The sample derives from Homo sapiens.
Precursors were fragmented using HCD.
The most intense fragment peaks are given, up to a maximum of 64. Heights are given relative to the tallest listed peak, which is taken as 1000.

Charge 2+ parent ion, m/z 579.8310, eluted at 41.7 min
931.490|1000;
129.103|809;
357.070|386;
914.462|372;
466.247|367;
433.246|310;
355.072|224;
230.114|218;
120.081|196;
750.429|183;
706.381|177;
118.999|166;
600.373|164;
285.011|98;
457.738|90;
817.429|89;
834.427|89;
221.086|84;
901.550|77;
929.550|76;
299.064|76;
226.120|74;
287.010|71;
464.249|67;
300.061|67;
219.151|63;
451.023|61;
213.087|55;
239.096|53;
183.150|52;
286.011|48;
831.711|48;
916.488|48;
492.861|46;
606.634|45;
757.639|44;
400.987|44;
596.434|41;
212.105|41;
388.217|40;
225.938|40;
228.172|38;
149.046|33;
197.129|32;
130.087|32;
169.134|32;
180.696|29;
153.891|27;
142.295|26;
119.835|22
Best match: QVPKWSLTVT
Probability correct: 60%
Not ruled out: something unlisted (40%)
Annotated peaks: y6 706.381, y7-NH3 817.429